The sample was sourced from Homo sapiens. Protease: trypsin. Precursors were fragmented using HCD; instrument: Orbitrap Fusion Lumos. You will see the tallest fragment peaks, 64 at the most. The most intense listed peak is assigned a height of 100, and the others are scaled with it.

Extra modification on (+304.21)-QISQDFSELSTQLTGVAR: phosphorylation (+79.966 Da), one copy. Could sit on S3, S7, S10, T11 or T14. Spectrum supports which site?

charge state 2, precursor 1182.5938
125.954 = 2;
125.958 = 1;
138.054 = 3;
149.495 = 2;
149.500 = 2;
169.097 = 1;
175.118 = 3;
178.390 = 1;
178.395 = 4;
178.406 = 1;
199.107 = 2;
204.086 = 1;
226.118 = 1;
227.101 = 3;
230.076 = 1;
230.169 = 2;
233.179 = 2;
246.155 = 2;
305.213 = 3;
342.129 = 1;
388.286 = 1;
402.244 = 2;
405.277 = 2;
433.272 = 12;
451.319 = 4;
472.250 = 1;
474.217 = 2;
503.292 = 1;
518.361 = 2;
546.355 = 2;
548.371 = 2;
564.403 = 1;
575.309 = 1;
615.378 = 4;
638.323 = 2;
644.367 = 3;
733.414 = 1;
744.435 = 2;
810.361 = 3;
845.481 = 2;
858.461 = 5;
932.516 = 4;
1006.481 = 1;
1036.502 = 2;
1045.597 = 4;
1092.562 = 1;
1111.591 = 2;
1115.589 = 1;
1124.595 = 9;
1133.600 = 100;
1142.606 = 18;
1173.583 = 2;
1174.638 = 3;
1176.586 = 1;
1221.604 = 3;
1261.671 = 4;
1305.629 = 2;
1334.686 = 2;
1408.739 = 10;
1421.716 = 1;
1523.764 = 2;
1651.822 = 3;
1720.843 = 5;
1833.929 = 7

Result: site S3, (+304.21)-QIS(+79.97)QDFSELSTQLTGVAR. Supporting ion data: y12 at 1261.671, y13 at 1408.739 and y15 at 1651.822. Fit: S3, not S7. Checked against y10 at 1045.597, y12 at 1261.671 and y13 at 1408.739: S3 fits, no fit for S10. When tested against y10 at 1045.597, y12 at 1261.671 and y13 at 1408.739, the placement at S3 holds and the placement at T11 does not.

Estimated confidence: high
Annotated peaks:
175.118  y1
246.155  y2
305.213  intact tag
402.244  y4
405.277  a1
433.272  b1
503.292  y5
518.361  a2
546.355  b2
615.378  b3-98
744.435  y7
845.481  y8
858.461  b5-98
932.516  y9
1045.597  y10
1092.562  b7-98
1133.600  precursor-98^2
1173.583  precursor-18^2
1174.638  y11
1221.604  b8-98
1261.671  y12
1334.686  b9-98
1408.739  y13
1421.716  b10-98
1523.764  y14
1651.822  y15
1720.843  y16-98
1833.929  y17-98